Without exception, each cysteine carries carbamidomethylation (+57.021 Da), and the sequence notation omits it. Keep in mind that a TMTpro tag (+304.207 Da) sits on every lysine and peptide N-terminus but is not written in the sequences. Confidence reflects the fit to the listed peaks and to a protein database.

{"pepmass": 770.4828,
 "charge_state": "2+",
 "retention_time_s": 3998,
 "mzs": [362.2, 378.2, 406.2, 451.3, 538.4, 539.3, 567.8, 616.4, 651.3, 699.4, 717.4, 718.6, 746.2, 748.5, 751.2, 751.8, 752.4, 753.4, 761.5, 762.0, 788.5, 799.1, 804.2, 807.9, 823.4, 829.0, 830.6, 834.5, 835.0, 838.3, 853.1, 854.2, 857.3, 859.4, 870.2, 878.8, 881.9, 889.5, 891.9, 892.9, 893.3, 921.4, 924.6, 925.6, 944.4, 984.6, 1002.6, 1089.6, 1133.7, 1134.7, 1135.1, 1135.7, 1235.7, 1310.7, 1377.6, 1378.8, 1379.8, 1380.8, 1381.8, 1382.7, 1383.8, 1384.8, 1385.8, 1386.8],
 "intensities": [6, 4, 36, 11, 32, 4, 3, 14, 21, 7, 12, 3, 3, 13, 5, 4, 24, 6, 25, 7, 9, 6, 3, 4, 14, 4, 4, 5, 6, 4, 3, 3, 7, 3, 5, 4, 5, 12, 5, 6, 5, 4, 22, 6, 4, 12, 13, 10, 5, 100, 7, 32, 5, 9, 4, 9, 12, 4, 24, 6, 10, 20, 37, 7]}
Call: TPLTATISK
Match probability: 99%
Modified residues: only the fixed ones | Calculated mass: 1538.9529 Da | Bonds covered: 7 of 8 | Neutral mass: 1538.951 Da | Termini: one end was not made by the enzyme
Identified fragments: {"378.2": "a1", "406.2": "b1", "451.3": "y1", "538.4": "y2", "539.3": "y2 M+1", "567.8": "y8(2+)", "616.4": "b3", "651.3": "y3", "699.4": "b4-H2O", "717.4": "b4", "752.4": "y4", "753.4": "y4 M+1", "761.5": "precursor-H2O(2+)", "788.5": "b5", "823.4": "y5", "889.5": "b6", "924.6": "y6", "925.6": "y6 M+1", "984.6": "b7-H2O", "1002.6": "b7", "1089.6": "b8", "1134.7": "y8"}

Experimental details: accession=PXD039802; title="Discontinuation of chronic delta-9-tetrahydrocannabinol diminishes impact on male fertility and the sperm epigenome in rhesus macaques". The sample was obtained from Macaca mulatta. Experimental condition: run type: fraction series; material: seminal fluid; mixed conditions: pre-THC, moderate THC, heavy THC and post-discontinuation samples plus pooled reference. Cleavage enzyme: trypsin. Mass spectrometer: Orbitrap Fusion. Fragment m/z values are accurate only to about 0.5.